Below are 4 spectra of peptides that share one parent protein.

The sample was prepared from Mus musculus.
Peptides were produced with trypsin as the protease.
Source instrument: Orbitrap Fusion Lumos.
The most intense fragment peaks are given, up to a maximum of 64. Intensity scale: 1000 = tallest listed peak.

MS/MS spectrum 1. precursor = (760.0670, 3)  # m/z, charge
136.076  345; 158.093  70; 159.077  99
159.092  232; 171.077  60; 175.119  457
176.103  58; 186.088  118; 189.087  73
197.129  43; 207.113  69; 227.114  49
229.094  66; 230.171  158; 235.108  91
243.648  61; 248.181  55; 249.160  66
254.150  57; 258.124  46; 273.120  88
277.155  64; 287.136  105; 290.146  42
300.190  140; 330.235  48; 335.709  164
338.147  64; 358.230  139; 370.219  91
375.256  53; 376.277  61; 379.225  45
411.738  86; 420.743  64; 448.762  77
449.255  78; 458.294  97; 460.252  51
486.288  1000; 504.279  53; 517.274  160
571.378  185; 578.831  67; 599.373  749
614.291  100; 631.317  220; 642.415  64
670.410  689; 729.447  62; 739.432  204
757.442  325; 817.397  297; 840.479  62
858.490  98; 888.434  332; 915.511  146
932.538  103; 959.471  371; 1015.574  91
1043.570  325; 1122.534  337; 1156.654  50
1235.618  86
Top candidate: [+229.1629]-GAQIASTGQLYAAWNGGLDR - high
Matched peaks:
- 175.119: y1
- 290.146: y2
- 460.252: y4
- 517.274: y5
- 631.317: y6
- 817.397: y7
- 888.434: y8
- 959.471: y9
- 1122.534: y10
- 1235.618: y11
- 358.230: b2
- 486.288: b3
- 599.373: b4
- 670.410: b5
- 757.442: b6
- 858.490: b7
- 915.511: b8
- 1043.570: b9
- 1156.654: b10
- 158.093: y1-NH3
- 273.120: y2-NH3
- 614.291: y6-NH3
- 739.432: b6-H2O
- 840.479: b7-H2O
- 330.235: a2
- 458.294: a3
- 571.378: a4
- 642.415: a5
- 729.447: a6
- 1015.574: a9
- 159.077: AS internal
- 171.077: ST-H2O internal
- 186.088: GQ internal
- 189.087: ST internal
- 207.113: YA-CO internal
- 229.094: NGG internal
- 235.108: YA internal
- 249.160: LY-CO internal
- 258.124: AW internal
- 277.155: LY internal
- 287.136: TGQ internal
- 136.076: immonium Y
- 159.092: immonium W
- 230.171: whole tag

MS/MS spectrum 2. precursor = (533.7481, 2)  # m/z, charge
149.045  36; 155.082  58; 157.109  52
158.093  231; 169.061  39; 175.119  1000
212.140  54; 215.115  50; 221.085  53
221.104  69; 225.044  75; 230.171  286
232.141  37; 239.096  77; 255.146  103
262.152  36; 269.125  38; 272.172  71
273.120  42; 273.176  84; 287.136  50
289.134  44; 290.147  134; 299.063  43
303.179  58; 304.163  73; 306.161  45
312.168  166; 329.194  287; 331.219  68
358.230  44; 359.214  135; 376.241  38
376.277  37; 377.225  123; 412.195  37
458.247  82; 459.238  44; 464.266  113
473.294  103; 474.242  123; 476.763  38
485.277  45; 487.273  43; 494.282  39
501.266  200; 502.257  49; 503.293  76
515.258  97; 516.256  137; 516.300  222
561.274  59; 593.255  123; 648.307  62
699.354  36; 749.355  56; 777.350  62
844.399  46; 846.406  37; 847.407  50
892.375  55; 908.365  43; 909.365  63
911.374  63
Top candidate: [+229.1629]-EDSSEDR - high
Matched peaks:
- 175.119: y1
- 290.147: y2
- 593.255: y5
- 359.214: b1
- 474.242: b2
- 561.274: b3
- 648.307: b4
- 777.350: b5
- 892.375: b6
- 157.109: y1-H2O
- 158.093: y1-NH3
- 273.120: y2-NH3
- 331.219: a1
- 749.355: a5
- 230.171: whole tag

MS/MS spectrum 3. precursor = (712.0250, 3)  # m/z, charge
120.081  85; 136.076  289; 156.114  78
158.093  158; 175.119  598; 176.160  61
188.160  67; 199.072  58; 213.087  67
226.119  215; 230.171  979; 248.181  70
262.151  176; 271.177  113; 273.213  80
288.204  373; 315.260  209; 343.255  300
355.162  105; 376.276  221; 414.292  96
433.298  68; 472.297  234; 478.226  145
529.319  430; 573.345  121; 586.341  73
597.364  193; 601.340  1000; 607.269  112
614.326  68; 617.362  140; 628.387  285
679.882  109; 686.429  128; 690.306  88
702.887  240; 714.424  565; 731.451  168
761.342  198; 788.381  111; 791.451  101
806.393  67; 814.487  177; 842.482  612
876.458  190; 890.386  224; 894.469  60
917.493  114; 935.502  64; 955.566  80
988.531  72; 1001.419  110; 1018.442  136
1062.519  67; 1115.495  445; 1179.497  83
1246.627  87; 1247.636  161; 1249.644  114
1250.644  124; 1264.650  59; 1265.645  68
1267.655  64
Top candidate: [+229.1629]-LEELQLPQEAM[+15.9949]ESESR - high
Matched peaks:
- 175.119: y1
- 262.151: y2
- 478.226: y4
- 607.269: y5
- 1179.497: y10
- 343.255: b1
- 472.297: b2
- 601.340: b3
- 714.424: b4
- 842.482: b5
- 955.566: b6
- 158.093: y1-NH3
- 690.306: y6-CH4SO
- 761.342: y7-CH4SO
- 890.386: y8-CH4SO
- 1018.442: y9-CH4SO
- 1115.495: y10-CH4SO
- 315.260: a1
- 573.345: a3
- 686.429: a4
- 814.487: a5
- 355.162: PQE internal
- 230.171: whole tag

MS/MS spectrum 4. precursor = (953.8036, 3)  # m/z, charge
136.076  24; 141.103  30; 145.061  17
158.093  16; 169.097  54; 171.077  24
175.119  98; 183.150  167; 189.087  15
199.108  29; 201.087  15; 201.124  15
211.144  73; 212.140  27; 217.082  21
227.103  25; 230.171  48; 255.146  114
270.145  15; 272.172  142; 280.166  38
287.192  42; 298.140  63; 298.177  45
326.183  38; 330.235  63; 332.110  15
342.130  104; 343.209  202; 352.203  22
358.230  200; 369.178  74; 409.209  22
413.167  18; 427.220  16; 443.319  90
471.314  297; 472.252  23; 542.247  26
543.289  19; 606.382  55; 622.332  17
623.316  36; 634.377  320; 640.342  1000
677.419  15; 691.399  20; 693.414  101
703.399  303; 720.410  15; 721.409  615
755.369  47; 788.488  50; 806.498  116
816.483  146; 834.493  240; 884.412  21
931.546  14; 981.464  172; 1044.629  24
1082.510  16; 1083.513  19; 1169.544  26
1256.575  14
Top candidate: [+229.1629]-GAIYSIPISEDGGGGSSTPEDPAEAPR - high
Matched peaks:
- 175.119: y1
- 272.172: y2
- 343.209: y3
- 472.252: y4
- 543.289: y5
- 640.342: y6
- 755.369: y7
- 884.412: y8
- 981.464: y9
- 1082.510: y10
- 1169.544: y11
- 1256.575: y12
- 287.192: b1
- 358.230: b2
- 471.314: b3
- 634.377: b4
- 721.409: b5
- 834.493: b6
- 931.546: b7
- 1044.629: b8
- 158.093: y1-NH3
- 255.146: y2-NH3
- 326.183: y3-NH3
- 622.332: y6-H2O
- 623.316: y6-NH3
- 703.399: b5-H2O
- 816.483: b6-H2O
- 330.235: a2
- 443.319: a3
- 606.382: a4
- 693.414: a5
- 806.498: a6
- 141.103: PA-CO internal
- 145.061: GS internal
- 169.097: PA internal
- 171.077: ST-H2O internal
- 183.150: IP-CO internal
- 189.087: ST internal
- 199.108: TP internal
- 201.087: AE internal
- 201.124: SI internal
- 211.144: IP internal
- 217.082: SE internal
- 227.103: PE internal
- 280.166: SIP-H2O internal
- 298.140: PAE internal
- 298.177: SIP internal
- 332.110: SED internal
- 342.130: PED internal
- 369.178: PAEA internal
- 413.167: EDPA internal
- 427.220: PISE internal
- 542.247: PISED internal
- 136.076: immonium Y
- 230.171: whole tag
- 1083.513: y10 13C

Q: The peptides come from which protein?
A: Brevican core protein (Bcan, Q61361).

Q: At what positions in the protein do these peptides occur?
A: EDSSEDR (27-33), GAQIASTGQLYAAWNGGLDR (280-299), LEELQLPQEAMESESR (382-397), GAIYSIPISEDGGGGSSTPEDPAEAPR (398-424).

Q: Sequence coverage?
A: Coverage by residue: 70 of 883 (8%).